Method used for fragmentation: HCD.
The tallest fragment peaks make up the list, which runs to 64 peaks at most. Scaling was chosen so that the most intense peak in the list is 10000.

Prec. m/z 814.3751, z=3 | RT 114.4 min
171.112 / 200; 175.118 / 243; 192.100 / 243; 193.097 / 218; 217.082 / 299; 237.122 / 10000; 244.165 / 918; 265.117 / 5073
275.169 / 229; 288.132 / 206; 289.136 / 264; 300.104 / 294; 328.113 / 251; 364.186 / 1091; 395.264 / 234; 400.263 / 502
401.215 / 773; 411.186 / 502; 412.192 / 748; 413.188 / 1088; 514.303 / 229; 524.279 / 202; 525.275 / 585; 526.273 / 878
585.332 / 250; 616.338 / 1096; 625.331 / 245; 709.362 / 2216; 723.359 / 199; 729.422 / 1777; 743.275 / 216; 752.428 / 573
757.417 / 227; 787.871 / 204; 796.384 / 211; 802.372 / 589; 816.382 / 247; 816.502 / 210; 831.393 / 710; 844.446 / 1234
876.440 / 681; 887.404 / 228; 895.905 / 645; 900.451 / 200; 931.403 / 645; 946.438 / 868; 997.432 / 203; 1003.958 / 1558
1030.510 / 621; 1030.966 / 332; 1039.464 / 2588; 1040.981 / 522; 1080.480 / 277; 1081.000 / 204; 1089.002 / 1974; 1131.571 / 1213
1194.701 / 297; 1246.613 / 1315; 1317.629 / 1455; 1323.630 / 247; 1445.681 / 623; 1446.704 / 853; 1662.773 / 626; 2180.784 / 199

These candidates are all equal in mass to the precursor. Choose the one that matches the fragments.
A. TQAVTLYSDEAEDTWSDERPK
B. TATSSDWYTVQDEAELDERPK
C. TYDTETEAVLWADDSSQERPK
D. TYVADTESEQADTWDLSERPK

Candidate D, TYVADTESEQADTWDLSERPK.

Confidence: confident
Annotated peaks: internal-VA (171.112), internal-DT (217.082), a2 (237.122), y2 (244.165), b2 (265.117), internal-TW (288.132), b3 (364.186), y3 (400.263), y5 (616.338), y12(2+) (723.359), y6 (729.422), y13(2+) (787.871), y14(2+) (831.393), y7 (844.446), y15-NH3(2+) (887.404), y15(2+) (895.905), y16(2+) (946.438), y17(2+) (1003.958), y8 (1030.510), y18-NH3(2+) (1030.966), y18(2+) (1039.464), y19-NH3(2+) (1080.480), y19(2+) (1089.002), y9 (1131.571), y10 (1246.613), y11 (1317.629), y12 (1445.681)